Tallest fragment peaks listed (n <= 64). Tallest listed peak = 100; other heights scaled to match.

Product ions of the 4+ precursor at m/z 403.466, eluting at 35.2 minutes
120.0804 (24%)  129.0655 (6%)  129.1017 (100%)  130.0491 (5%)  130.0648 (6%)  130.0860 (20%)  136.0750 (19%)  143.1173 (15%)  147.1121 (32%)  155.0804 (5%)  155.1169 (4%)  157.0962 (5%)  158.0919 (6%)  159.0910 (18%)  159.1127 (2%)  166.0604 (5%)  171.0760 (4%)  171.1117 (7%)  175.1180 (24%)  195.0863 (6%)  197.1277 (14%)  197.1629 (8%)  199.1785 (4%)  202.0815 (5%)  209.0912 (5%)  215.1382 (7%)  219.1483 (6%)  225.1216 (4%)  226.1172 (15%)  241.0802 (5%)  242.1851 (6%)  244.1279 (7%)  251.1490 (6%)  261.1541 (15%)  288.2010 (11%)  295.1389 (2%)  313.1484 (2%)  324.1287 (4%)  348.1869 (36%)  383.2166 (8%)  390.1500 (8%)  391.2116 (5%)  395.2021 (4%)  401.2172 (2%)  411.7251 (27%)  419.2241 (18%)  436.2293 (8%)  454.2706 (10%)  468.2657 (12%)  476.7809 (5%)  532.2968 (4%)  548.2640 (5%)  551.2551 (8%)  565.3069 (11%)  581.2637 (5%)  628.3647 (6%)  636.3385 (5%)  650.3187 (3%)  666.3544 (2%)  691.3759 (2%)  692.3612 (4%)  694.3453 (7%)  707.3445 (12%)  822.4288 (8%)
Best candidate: KITDGLHGLQEASNK 99%
Mods: none
Theoretical neutral mass: 1609.8424 Da
Explained intensity: 47%
Bonds covered: 10 of 14
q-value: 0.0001
From protein: Structural maintenance of chromosomes protein 2 (Smc2, Q8CG48)
Protein positions: 354-368
Precursor neutral mass: 1609.835 Da
Residues whose order the peaks leave open: K1-I2, T3-L6
Peak identities:
m/z 129.1017: y_1-H2O
m/z 130.0860: y_1-NH3
m/z 147.1121: y_1
m/z 242.1851: b_2
m/z 244.1279: y_2-NH3
m/z 261.1541: y_2
m/z 348.1869: y_3
m/z 383.2166: b_7²⁺
m/z 395.2021: y_7²⁺
m/z 401.2172: y_4-H2O
m/z 411.7251: b_8²⁺
m/z 419.2241: y_4
m/z 436.2293: HGLQ internal
m/z 468.2657: b_9²⁺
m/z 532.2968: b_10²⁺
m/z 548.2640: y_5
m/z 628.3647: b_6

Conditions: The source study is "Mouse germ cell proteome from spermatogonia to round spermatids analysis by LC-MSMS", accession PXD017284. Sampled organism(s): Mus musculus. Sample details: material: male germ cells; fraction: fraction 2. Digestion protease: trypsin. Spectra from Q Exactive HF, fragmentation method HCD.